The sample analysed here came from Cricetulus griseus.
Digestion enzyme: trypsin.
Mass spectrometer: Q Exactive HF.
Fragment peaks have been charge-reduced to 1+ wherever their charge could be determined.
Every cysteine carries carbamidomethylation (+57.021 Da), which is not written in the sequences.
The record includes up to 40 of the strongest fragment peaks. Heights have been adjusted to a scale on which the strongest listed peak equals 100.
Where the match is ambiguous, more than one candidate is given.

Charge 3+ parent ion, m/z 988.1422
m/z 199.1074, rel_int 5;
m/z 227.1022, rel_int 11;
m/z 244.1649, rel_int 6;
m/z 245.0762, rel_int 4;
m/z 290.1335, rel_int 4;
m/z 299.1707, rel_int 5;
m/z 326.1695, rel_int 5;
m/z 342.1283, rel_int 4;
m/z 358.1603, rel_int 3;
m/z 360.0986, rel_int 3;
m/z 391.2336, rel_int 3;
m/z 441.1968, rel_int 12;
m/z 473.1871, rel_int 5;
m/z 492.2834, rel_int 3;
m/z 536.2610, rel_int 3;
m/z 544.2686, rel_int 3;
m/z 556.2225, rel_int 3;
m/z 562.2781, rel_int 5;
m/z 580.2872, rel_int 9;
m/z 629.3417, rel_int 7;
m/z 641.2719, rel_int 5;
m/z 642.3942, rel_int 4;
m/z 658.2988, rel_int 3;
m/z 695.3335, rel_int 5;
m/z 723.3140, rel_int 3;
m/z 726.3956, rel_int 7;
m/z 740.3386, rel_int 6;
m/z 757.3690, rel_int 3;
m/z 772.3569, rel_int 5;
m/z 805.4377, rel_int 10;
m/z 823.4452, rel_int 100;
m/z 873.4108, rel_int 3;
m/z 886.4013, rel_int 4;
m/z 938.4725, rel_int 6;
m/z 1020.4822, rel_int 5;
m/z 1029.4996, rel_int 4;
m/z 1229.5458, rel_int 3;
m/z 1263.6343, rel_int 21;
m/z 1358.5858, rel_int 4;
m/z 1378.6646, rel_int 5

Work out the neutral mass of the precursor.
The expression (m/z − 1.00728) × 3 evaluates to 2961.405 Da.

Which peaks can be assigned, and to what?
y2 = 244.1649, y3 = 391.2336, y4 = 492.2834, y5 = 629.3417, y6 = 726.3956, y7 = 823.4452, y8 = 938.4725, y11 = 1263.6343, y12 = 1378.6646, b3 = 299.1707, b6 = 658.2988, b7 = 757.3690, b8 = 886.4013, b11 = 1229.5458, b12 = 1358.5858, y7-H2O = 805.4377, b6-NH3 = 641.2719, b7-NH3 = 740.3386, int. PE-CO = 199.1074, int. PE = 227.1022, int. DE = 245.0762, int. LDP = 326.1695, int. DPE = 342.1283, int. ELD = 358.1603, int. DPEV = 441.1968, int. ELDD = 473.1871, int. PPHTF = 580.2872

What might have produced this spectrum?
{"IGQMNNVELDDELLDPEVDPPHTFPK": 0.99}

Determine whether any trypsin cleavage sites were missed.
None present.

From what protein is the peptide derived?
Chloride channel protein (Clcn7, A0A9J7JVZ5), residues 54 to 79.

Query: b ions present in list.
b3, b6, b7, b8, b11 and b12.

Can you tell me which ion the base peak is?
What appears at m/z 823.4452 is y7, namely the last 7 residues (PPHTFPK), charge 1+.